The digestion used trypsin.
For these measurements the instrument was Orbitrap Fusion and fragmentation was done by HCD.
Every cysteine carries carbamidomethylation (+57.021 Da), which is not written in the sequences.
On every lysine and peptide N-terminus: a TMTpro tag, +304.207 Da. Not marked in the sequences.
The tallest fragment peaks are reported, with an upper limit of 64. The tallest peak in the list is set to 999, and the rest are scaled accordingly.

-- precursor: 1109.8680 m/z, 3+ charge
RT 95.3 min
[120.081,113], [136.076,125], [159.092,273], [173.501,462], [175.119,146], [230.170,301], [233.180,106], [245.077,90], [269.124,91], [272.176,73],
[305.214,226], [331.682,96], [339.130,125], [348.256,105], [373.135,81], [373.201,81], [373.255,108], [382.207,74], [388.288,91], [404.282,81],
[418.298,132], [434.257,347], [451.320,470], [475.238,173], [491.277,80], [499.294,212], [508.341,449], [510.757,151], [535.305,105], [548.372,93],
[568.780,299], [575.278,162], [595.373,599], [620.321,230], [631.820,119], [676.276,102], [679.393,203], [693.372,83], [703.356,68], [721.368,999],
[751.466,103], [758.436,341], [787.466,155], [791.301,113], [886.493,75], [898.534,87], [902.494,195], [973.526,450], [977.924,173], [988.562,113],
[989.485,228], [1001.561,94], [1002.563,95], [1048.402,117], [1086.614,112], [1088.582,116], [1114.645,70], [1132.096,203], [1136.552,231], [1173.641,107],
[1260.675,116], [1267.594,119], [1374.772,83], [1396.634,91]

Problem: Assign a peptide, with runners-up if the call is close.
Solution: EGETPGNFMEDEQWLSSISQYSGK
Estimated probability: 0.99

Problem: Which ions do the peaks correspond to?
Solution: 120.081 (imm(F)) | 136.076 (imm(Y)) | 159.092 (imm(W)) | 245.077 (int. ED) | 269.124 (int. PGN) | 305.214 (whole tag) | 373.135 (int. DEQ) | 434.257 (b1) | 451.320 (y1) | 491.277 (b2) | 508.341 (y2) | 595.373 (y3) | 620.321 (b3) | 676.276 (int. PGNFME) | 693.372 (a4) | 703.356 (b4-18) | 721.368 (b4) | 758.436 (y4) | 886.493 (y5) | 973.526 (y6) | 989.485 (b7) | 1086.614 (y7) | 1136.552 (b8) | 1173.641 (y8) | 1260.675 (y9) | 1267.594 (b9) | 1396.634 (b10)

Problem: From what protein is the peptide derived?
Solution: SPARC/osteonectin, cwcv and kazal like domains proteoglycan 2 (Spock2, A0ABK0M3A9), residues 31 to 54.

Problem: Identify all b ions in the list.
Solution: b1, b2, b3, b4, b7, b8, b9 and b10.